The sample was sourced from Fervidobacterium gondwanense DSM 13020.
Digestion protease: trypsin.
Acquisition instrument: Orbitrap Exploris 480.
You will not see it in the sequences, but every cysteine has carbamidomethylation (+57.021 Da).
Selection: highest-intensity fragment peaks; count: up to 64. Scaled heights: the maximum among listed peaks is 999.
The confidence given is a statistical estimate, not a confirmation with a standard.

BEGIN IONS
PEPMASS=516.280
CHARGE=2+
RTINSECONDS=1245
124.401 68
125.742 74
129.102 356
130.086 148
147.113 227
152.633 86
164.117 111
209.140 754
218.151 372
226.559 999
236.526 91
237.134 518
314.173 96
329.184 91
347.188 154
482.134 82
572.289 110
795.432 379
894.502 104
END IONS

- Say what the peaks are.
  129.10 y1-H2O, 130.09 y1-NH3, 147.11 y1, 209.14 a2, 218.15 y2, 237.13 b2, 314.17 int ALE, 329.18 y3-H2O, 347.19 y3, 572.29 b5, 795.43 y7, 894.50 y8

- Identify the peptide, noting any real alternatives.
  1) HVYTALEAK - very strong

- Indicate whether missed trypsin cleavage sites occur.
  Zero.

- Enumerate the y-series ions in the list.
  y1, y2, y3, y7 and y8.

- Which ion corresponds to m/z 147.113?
  m/z 147.113: y1, the last residue (K), charge 1+.

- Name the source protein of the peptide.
  Peptide/nickel transport system substrate-binding protein (SAMN02745226_01429, A0A1M7T0D4), residues 168 to 176.